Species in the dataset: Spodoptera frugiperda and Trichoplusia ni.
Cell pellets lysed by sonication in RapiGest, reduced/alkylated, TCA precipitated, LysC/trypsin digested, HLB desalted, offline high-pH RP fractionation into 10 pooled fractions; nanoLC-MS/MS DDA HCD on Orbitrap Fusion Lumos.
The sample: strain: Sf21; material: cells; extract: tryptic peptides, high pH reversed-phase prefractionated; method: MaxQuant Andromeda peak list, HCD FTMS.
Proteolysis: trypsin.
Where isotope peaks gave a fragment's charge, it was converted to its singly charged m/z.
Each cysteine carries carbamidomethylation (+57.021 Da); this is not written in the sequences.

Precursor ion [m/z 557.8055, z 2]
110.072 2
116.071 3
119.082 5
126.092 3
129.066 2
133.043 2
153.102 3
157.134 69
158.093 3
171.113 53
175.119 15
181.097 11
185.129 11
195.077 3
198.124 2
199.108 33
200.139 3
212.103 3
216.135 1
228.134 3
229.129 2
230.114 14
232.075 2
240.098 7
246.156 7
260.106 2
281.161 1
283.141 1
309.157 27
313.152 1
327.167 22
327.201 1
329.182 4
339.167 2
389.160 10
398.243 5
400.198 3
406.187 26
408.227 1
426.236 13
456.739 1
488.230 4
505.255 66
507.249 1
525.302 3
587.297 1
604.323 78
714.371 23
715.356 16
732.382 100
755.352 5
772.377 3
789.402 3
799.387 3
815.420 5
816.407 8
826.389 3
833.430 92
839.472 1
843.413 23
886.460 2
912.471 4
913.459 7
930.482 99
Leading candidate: AIPTQVVCAR, probability 99%
Molecular formula: C47H83N15O14S; Theoretical neutral mass: 1113.5965 Da; Error: -0.0 ppm; Cleavages seen: 8 of 9; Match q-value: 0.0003; From protein: Piwi-like protein Siwi (LOC118265711, A0A2H1VJ96); Protein positions: 612-621; Organism: Spodoptera frugiperda
Identified fragments:
133.043 imm(C(cam))
157.134 a(2)
158.093 y(1)-NH3
171.113 internal PT-CO
175.119 y(1)
181.097 internal PT-H2O
185.129 b(2)
199.108 internal PT
200.139 internal QV-CO
212.103 internal TQ-H2O
228.134 internal QV
229.129 y(2)-NH3
230.114 internal TQ
232.075 internal CA
246.156 y(2)
260.106 internal VC
309.157 internal PTQ-H2O
327.167 internal PTQ
327.201 internal QVV
329.182 internal TQV
389.160 y(3)-NH3
406.187 y(3)
426.236 internal PTQV
456.739 y(8)-H2O++
488.230 y(4)-NH3
505.255 y(4)
525.302 internal PTQVV
587.297 y(5)-NH3
604.323 y(5)
715.356 y(6)-NH3
732.382 y(6)
815.420 y(7)-H2O
816.407 y(7)-NH3
833.430 y(7)
912.471 y(8)-H2O
913.459 y(8)-NH3
930.482 y(8)